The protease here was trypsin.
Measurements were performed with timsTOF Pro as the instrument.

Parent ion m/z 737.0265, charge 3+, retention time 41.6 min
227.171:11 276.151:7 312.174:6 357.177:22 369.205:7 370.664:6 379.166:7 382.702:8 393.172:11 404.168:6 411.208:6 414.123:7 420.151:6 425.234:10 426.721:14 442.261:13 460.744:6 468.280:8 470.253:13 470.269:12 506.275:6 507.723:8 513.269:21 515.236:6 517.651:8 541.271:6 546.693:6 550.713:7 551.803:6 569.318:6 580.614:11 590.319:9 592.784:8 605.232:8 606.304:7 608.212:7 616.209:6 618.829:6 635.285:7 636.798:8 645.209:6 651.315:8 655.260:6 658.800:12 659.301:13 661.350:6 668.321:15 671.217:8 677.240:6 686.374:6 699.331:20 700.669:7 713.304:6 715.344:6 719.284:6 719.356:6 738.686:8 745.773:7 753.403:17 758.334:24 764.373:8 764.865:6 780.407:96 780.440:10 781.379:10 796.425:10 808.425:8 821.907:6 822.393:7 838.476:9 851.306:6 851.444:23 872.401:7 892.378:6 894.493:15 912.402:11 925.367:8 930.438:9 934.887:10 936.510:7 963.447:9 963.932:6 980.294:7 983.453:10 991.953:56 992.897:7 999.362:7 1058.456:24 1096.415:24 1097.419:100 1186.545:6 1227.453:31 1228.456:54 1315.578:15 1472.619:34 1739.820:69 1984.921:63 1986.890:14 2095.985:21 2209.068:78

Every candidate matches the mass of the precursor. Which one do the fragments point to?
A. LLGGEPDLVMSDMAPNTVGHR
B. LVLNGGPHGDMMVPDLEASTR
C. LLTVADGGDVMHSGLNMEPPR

Best fit: A
Matched b and y ions stand at 15 for A, 1 for B and 3 for C.

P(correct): 0.99
Peak labels: 780.41: y7, 2209.07: prec, 1739.82: y16, 991.95: y19++, 851.44: y8, 357.18: internal-LGGE, 2095.99: y20, 699.33: y13-NH3++, 1315.58: y12, 894.49: b9, 470.25: b5, 227.17: b2, 983.45: y19-NH3++, 963.45: y18++, 592.78: y11++, 764.37: y14++, 369.21: y3, 276.15: y5-H2O++, 312.17: y2, 569.32: y5